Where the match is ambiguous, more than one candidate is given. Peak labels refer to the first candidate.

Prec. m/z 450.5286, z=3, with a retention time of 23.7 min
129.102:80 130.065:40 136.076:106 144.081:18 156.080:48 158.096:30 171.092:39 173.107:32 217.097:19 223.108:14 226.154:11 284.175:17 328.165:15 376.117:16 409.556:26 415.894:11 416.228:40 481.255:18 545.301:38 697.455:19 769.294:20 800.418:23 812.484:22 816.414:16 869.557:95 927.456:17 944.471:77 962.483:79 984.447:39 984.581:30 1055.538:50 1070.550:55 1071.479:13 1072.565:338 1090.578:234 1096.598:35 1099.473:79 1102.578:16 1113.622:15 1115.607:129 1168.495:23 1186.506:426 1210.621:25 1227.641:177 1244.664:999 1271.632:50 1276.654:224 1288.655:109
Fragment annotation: [(984.447, "y9"), (1099.473, "y10 +D"), (1186.506, "y11 +S"), (1168.495, "y11-H2O"), (223.108, "a2"), (136.076, "immonium Y")]
Candidates:
- YSDRSSGGSYRD (90%)
Calculated monoisotopic mass: 1348.5644 Da | Share of listed intensity explained: 17% | Bonds covered: 3 of 11 | From protein: Cold-inducible RNA-binding protein (CIRBP, Q14011) | Observed mass: 1348.564 Da | Stretches of unproven order: R4-D12

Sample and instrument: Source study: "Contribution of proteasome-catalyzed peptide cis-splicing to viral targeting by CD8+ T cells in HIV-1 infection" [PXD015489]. The origin of the sample is Homo sapiens. The sample: strain: C8166; material: T cell line cells; treatment: uninfected; extract: HLA class I-bound peptides (W6/32 immunoprecipitation). Digestion protocol: none (no protease). The experiment used Orbitrap Fusion Lumos as its mass spectrometer.